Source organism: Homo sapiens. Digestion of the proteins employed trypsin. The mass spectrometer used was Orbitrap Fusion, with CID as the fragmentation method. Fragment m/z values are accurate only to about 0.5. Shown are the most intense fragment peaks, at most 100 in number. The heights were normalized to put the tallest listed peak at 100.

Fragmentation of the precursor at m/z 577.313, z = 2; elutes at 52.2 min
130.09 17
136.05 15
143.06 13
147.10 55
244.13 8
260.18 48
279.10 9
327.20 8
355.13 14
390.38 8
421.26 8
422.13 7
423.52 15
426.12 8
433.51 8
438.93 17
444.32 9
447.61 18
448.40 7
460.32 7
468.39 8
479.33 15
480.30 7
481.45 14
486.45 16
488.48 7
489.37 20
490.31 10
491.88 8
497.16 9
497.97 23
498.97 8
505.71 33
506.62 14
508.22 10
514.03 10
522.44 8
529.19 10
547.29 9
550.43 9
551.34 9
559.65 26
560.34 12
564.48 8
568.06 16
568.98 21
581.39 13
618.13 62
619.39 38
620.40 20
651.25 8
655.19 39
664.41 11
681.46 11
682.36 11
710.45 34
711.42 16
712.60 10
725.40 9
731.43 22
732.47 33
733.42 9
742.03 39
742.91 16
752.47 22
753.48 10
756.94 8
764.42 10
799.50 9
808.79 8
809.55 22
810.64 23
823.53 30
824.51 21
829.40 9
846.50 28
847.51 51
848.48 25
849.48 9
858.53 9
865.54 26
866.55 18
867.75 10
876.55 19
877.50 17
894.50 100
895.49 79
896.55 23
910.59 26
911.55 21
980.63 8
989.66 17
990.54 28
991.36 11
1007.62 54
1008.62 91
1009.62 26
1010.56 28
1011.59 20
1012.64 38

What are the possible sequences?
AATTVEHLAIQ, 0.99

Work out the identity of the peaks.
| m/z | ion |
|---|---|
| 894.50 | b9+ |
| 147.10 | y1+ |
| 1007.62 | b10+ |
| 260.18 | y2+ |
| 710.45 | y6+ |
| 823.53 | b8+ |
| 910.59 | y8+ |
| 809.55 | y7+ |
| 1011.59 | y9+ |
| 876.55 | b9-H2O+ |
| 130.09 | y1-NH3+ |
| 711.42 | y6+ isotope |
| 581.39 | y5+ |
| 143.06 | b2+ |
| 444.32 | y4+ or b5+ |
| 327.20 | b4-H2O+ |
| 244.13 | b3+ |
| 564.48 | y5-NH3+ |

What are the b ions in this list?
b2, b3, b8, b9 and b10.

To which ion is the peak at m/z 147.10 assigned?
m/z 147.10 = y1+; the last residue (Q), charge 1+.

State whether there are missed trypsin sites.
Missed sites: 0.

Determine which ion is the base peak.
The annotation at m/z 894.50 is b9+, which stands for the first 9 residues (AATTVEHLA), charge 1+.